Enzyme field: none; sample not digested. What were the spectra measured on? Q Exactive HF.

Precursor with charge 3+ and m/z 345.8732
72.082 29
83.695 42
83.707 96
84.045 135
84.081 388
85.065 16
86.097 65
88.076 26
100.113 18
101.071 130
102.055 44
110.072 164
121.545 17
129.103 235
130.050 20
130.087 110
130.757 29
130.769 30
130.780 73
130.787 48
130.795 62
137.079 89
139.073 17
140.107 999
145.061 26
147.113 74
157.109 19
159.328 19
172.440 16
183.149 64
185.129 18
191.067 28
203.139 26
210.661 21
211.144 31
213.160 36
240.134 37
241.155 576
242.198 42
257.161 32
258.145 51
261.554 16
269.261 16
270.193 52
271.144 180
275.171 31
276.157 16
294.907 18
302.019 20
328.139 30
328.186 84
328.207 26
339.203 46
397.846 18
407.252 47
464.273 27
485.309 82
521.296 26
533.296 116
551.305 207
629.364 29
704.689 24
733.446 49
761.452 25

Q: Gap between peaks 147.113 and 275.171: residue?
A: gap=128.058; residue=glutamine (Q); residue mass=128.059

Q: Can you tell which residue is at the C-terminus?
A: K, that is, lysine.

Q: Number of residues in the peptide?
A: It contains 9 residues.

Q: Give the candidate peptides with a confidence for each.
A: RIHGSPLQK
Chance of being right: 99%

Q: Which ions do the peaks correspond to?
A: {"84.045": "Q-NH3 immonium", "84.081": "K-NH3 immonium", "86.097": "L/I immonium", "101.071": "Q immonium", "110.072": "H immonium", "129.103": "y1-H2O", "130.087": "y1-NH3", "147.113": "y1", "242.198": "a2", "257.161": "y2-H2O", "258.145": "y2-NH3", "270.193": "b2", "275.171": "y2", "276.157": "b5(2+)", "339.203": "internal PLQ", "407.252": "b3", "464.273": "b4", "485.309": "y4", "533.296": "b5-H2O", "551.305": "b5", "629.364": "y6"}